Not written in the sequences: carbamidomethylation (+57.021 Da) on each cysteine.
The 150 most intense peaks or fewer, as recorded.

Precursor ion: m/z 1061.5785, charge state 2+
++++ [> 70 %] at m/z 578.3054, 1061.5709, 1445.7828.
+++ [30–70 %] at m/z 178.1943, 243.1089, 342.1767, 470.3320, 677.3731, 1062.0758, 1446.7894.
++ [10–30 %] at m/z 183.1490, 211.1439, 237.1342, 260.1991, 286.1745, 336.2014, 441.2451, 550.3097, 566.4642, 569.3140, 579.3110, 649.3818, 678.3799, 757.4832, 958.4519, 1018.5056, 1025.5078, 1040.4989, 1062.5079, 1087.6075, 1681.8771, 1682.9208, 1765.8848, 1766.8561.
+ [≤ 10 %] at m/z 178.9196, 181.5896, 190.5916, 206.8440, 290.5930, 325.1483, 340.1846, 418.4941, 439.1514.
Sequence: NQVVHVPLEAYDSSLPLIK
Confidence: secure
Molecular formula: C97H156N24O29; Explained intensity: 59%; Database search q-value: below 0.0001; Source protein: Serine/threonine-protein kinase MRCK beta (CDC42BPB, Q9Y5S2); Measured neutral mass: 2121.142 Da
Explained peaks:
ion	m/z
y2	260.1991
y4	470.3320
y7	757.4832
y13	1445.7828
b2	243.1089
b3	342.1767
b4	441.2451
b5	578.3054
b6	677.3731
b3-NH3	325.1483
a5	550.3097
a6	649.3818
internal-PL-CO	183.1490
internal-PL	211.1439
internal-VH	237.1342
internal-VVH	336.2014
internal-PLE	340.1846
b5 isotope	579.3110
b6 isotope	678.3799
y13 isotope	1446.7894

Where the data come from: The sample was prepared from Homo sapiens. Recorded for this sample: material: retinal pigment epithelium, organelle-enriched fraction; clinical group: early AMD (Minnesota Grading System stage 2). The proteins had been digested by trypsin. The peptides were measured on Orbitrap Fusion Lumos.